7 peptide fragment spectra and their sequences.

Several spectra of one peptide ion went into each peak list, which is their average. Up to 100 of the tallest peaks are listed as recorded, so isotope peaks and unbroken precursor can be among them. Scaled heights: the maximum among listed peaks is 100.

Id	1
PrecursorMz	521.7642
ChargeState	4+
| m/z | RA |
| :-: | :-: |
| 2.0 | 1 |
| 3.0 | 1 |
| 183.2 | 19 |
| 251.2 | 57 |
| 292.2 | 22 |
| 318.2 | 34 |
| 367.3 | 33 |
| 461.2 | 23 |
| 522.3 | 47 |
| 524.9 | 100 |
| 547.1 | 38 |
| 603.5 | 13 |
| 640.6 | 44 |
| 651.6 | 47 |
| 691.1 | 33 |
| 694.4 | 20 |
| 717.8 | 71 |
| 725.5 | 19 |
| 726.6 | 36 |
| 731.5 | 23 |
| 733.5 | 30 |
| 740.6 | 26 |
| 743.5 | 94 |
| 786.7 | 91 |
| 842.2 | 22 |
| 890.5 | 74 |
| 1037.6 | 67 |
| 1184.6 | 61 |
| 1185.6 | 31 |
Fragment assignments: 717.8: y(12)(2+), 725.5: y(7)-H2O, 743.5: y(7), 786.7: y(13)(2+), 890.5: y(8), 1037.6: y(9), 1184.6: y(10), 1185.6: y(10) iso1
ID: AATAPTHLHFFFHDTVSGK - probable, 90%

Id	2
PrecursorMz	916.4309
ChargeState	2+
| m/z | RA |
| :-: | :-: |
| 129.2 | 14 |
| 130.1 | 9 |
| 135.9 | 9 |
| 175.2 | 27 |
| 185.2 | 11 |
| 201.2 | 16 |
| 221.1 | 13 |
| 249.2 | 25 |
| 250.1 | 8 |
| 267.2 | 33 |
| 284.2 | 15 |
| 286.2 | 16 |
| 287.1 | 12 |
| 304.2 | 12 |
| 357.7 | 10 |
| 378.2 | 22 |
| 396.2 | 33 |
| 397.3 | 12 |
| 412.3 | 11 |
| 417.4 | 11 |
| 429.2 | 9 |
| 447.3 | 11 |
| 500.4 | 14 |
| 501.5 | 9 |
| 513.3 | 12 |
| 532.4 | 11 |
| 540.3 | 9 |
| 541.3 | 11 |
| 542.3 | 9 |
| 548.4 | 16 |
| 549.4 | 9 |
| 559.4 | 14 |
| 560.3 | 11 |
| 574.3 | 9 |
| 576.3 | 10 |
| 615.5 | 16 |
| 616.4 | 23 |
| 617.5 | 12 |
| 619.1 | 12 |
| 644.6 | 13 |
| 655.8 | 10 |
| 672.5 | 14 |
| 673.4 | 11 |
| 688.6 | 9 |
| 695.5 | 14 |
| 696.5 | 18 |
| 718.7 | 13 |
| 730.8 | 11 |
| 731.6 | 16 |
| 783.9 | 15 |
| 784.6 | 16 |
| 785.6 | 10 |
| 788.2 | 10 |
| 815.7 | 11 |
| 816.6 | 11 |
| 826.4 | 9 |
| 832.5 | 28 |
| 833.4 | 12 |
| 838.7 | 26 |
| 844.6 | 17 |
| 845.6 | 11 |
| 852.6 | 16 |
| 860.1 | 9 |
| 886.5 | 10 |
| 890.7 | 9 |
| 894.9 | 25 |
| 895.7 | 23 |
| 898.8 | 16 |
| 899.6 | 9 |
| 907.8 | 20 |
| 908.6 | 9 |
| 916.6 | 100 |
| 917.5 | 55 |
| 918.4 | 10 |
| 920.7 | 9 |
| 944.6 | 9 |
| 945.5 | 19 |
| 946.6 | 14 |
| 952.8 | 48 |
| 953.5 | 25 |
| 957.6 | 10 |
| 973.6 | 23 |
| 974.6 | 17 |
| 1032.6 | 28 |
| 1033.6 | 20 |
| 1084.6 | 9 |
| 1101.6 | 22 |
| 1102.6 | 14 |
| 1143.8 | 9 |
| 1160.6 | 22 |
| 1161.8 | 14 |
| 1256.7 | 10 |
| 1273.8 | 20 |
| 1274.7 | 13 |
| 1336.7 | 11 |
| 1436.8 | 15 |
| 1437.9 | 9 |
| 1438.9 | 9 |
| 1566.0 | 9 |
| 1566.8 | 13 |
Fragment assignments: 175.2: y(1), 249.2: b(2)-H2O, 267.2: b(2), 378.2: b(3)-H2O, 396.2: b(3), 397.3: b(3) iso1, 541.3: b(4)-H2O, 548.4: y(4), 559.4: b(4), 695.5: y(5), 832.5: y(6), 833.4: y(6) iso1, 907.8: p-H2O(2+), 945.5: y(7), 946.6: y(7) iso1, 1032.6: y(8), 1033.6: y(8) iso1, 1160.6: y(9), 1161.8: y(9) iso1, 1273.8: y(10), 1274.7: y(10) iso1, 1436.8: y(11), 1437.9: y(11) iso1
ID: EHEYLQSLHFNC(cam)VR - confident, 99%

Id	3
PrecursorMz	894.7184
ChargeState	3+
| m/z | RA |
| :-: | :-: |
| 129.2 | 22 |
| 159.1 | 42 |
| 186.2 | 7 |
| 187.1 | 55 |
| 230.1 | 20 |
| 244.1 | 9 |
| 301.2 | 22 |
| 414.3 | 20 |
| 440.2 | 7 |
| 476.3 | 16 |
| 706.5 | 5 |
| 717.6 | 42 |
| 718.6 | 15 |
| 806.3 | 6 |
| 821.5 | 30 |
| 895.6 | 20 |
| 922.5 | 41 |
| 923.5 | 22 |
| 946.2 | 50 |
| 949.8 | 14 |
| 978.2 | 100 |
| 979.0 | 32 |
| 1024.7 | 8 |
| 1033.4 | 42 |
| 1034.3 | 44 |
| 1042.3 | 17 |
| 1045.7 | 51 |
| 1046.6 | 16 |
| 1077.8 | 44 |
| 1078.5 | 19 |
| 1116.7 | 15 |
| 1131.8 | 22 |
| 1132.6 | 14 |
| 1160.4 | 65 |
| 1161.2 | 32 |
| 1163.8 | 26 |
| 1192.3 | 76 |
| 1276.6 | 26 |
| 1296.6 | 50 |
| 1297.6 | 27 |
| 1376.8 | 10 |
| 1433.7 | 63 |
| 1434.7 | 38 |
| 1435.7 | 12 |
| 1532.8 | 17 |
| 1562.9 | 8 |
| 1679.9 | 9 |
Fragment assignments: 159.1: a(2), 187.1: b(2), 244.1: y(2)-H2O, 414.3: b(5), 476.3: y(4), 717.6: y(12)(2+), 821.5: y(7), 922.5: y(8), 923.5: y(8) iso1, 949.8: y(16)(2+), 978.2: y(17)(2+), 1042.3: y(18)(2+), 1077.8: y(19)(2+), 1163.8: y(21)(2+), 1192.3: y(22)(2+), 1296.6: y(11), 1297.6: y(11) iso1, 1433.7: y(12), 1434.7: y(12) iso1, 1532.8: y(13), 1679.9: y(14)
ID: DALGGDAQGAM(ox)FVHC(cam)DVTSEEDVSR - confident, 99%

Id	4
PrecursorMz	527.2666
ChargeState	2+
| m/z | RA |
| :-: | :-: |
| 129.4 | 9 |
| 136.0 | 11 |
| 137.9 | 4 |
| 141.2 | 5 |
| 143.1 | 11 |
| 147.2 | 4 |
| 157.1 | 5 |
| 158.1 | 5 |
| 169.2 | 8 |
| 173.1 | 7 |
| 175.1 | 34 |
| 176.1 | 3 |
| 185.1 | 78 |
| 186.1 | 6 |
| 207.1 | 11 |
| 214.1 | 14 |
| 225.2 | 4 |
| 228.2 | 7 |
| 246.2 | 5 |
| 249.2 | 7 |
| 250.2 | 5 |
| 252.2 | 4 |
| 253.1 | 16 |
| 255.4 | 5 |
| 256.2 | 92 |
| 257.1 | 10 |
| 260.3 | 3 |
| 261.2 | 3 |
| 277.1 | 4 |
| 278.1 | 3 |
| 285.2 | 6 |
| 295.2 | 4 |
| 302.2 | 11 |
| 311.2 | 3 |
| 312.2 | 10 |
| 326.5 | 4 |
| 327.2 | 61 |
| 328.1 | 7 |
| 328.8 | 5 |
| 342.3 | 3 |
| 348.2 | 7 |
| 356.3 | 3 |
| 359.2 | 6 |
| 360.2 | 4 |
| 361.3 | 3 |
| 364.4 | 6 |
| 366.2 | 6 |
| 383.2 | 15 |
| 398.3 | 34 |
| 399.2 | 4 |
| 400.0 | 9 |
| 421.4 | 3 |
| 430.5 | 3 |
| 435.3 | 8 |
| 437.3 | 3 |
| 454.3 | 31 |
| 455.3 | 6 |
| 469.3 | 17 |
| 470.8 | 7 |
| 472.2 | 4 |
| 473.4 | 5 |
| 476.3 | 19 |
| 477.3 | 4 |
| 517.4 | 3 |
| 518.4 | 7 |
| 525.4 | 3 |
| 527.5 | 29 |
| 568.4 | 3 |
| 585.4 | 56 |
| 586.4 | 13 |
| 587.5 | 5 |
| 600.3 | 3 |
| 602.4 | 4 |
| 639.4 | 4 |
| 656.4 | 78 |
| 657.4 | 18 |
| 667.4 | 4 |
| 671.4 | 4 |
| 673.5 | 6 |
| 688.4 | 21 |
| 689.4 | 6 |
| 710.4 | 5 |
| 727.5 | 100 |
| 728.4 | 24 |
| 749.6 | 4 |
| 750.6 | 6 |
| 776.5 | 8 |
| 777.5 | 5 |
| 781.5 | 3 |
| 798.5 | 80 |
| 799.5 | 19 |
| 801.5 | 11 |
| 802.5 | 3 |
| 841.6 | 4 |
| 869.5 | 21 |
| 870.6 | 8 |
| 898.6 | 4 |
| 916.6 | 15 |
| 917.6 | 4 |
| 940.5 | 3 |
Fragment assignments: 175.1: y(1), 185.1: b(2), 228.2: a(3), 256.2: b(3), 295.2: y(2)-NH3, 312.2: y(2), 327.2: b(4), 366.2: y(3)-NH3, 383.2: y(3), 398.3: b(5), 399.2: b(5) iso1, 400.0: y(8)(2+), 435.3: y(9)(2+), 437.3: y(4)-NH3, 454.3: y(4), 455.3: y(4) iso1, 469.3: b(6), 585.4: y(5), 586.4: y(5) iso1, 600.3: b(7), 656.4: y(6), 657.4: y(6) iso1, 671.4: b(8), 710.4: y(7)-NH3, 727.5: y(7), 728.4: y(7) iso1, 798.5: y(8), 799.5: y(8) iso1, 869.5: y(9), 870.6: y(9) iso1, 940.5: y(10)
ID: (ac)-AAAAAAMAAHR - confident, 99%

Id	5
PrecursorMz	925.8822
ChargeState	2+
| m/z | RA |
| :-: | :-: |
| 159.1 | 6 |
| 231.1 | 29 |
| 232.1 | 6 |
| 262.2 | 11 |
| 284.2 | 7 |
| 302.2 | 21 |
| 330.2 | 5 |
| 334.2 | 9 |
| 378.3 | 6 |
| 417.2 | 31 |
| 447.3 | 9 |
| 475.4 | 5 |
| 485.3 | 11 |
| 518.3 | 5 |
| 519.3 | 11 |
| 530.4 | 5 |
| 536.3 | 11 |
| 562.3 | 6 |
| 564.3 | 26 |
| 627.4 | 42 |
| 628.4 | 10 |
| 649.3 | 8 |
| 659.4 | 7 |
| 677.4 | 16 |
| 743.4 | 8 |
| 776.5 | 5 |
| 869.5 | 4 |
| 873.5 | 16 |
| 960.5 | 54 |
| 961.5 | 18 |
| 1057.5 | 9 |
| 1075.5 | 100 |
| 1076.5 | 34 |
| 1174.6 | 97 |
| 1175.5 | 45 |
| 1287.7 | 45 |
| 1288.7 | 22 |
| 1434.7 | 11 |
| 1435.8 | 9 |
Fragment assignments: 231.1: b(2), 262.2: y(2), 284.2: b(3)-H2O, 302.2: b(3), 417.2: b(4), 447.3: y(4)-NH3, 536.3: a(5), 564.3: b(5), 627.4: y(5), 628.4: y(5) iso1, 649.3: a(6), 659.4: b(6)-H2O, 677.4: b(6), 776.5: b(7), 873.5: y(7), 960.5: y(8), 961.5: y(8) iso1, 1057.5: y(9)-H2O, 1075.5: y(9), 1076.5: y(9) iso1, 1174.6: y(10), 1175.5: y(10) iso1, 1287.7: y(11), 1288.7: y(11) iso1, 1434.7: y(12), 1435.8: y(12) iso1
ID: DDADFLVDSMDYAMSR - confident, 99%

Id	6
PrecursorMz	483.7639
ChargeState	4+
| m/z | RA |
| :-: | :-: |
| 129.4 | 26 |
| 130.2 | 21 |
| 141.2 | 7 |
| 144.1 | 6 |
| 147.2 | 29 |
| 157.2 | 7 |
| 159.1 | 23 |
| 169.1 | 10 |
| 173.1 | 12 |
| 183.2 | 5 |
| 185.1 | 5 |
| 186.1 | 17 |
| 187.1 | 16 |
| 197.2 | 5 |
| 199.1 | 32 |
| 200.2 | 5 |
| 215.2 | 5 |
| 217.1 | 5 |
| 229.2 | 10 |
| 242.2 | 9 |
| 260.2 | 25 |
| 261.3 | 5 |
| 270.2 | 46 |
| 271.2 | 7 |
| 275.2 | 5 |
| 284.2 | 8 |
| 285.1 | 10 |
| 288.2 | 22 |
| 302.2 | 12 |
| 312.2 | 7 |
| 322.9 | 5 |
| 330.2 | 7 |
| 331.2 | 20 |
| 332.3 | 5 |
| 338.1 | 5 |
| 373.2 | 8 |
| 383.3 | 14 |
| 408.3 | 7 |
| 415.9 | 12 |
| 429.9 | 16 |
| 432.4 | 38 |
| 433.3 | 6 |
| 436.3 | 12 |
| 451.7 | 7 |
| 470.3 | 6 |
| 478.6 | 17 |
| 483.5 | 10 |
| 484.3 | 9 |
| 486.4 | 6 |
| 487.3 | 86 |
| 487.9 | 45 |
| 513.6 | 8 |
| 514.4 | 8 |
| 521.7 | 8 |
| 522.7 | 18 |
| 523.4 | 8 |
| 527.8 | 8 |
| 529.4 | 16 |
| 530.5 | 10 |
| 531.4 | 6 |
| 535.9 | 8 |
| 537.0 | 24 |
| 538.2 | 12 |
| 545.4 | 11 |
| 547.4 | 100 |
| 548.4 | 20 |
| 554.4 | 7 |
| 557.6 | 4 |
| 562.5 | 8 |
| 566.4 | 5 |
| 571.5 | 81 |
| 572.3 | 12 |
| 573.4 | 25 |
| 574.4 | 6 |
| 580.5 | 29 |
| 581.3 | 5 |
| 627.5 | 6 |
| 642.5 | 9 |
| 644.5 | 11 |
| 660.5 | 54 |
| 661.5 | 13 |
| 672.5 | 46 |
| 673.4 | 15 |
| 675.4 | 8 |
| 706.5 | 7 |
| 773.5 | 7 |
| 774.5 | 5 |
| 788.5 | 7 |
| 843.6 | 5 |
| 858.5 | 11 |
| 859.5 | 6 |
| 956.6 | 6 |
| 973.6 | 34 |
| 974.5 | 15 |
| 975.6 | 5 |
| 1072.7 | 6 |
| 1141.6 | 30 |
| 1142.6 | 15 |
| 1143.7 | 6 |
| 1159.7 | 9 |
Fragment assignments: 147.2: y(1), 159.1: Imm-W, 169.1: b(2)-NH3, 186.1: b(2), 242.2: y(2)-H2O, 260.2: y(2), 331.2: y(3), 408.3: a(4), 429.9: b(7)(2+), 432.4: y(4), 433.3: y(4) iso1, 436.3: b(4), 487.3: b(8)(2+), 537.0: b(9)(2+), 545.4: a(5) or y(14)(3+), 547.4: y(5), 548.4: y(5) iso1, 571.5: b(10)-H2O(2+), 573.4: b(5), 574.4: b(5) iso1, 580.5: b(10)(2+), 642.5: y(6)-H2O, 660.5: y(6), 661.5: y(6) iso1, 672.5: b(6), 673.4: b(6) iso1, 773.5: y(7), 843.6: y(8)-NH3, 858.5: b(7), 859.5: b(7) iso1, 973.6: b(8), 974.5: b(8) iso1, 1072.7: b(9), 1141.6: b(10)-H2O, 1142.6: b(10)-H2O iso1, 1159.7: b(10)
ID: ANLHHVWDVSIIDTAIK - confident, 99%

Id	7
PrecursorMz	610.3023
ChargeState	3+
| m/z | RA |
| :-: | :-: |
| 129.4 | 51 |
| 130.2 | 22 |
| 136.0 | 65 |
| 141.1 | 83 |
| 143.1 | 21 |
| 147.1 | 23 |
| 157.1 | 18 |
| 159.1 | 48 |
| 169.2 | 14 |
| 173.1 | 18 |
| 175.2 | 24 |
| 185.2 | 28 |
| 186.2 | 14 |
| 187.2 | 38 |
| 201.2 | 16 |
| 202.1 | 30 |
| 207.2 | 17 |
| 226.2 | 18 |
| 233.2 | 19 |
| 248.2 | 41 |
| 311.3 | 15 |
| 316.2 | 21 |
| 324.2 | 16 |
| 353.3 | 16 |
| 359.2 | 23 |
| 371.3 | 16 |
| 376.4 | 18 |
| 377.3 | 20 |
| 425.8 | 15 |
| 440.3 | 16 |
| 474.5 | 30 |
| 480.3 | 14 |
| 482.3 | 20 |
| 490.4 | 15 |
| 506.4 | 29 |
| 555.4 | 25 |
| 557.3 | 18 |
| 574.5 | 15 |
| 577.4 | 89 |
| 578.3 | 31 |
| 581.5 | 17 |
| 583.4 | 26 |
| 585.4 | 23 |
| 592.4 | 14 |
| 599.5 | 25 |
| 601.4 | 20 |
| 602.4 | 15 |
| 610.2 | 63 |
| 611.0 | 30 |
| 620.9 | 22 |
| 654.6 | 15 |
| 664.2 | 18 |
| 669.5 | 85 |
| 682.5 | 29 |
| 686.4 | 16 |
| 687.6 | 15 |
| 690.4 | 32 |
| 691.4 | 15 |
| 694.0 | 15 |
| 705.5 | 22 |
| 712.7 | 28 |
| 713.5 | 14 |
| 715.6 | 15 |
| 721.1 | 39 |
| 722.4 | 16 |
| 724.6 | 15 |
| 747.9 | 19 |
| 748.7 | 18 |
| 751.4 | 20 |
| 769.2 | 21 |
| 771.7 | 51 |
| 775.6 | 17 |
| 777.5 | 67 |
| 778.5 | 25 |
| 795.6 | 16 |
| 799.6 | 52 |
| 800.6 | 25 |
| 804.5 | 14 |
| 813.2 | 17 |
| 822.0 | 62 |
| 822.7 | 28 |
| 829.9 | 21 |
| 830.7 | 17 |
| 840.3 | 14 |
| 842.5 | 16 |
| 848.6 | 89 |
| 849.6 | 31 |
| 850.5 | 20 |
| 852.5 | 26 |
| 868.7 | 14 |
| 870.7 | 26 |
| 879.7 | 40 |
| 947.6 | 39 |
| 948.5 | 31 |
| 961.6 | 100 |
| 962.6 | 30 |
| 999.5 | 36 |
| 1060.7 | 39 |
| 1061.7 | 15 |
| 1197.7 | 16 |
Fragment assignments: 147.1: y(1), 159.1: a(2), 169.2: b(2)-H2O, 187.2: b(2), 248.2: y(2), 371.3: b(4)-H2O, 377.3: y(3), 506.4: y(4), 577.4: y(5), 578.3: y(5) iso1, 599.5: y(11)(2+), 690.4: y(6), 691.4: y(6) iso1, 721.1: y(13)(2+), 751.4: b(7)-H2O, 771.7: y(14)(2+), 777.5: y(7), 778.5: y(7) iso1, 822.0: y(15)(2+), 848.6: y(8), 849.6: y(8) iso1, 879.7: y(16)(2+), 961.6: y(9), 962.6: y(9) iso1, 1060.7: y(10), 1061.7: y(10) iso1, 1197.7: y(11)
ID: ADTTNEHVLASLAEETK - confident, 99%

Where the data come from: The sample is from Zea mays. Fragment ions were generated by HCD. Fragments were measured at unit resolution, so match them within 0.5 m/z.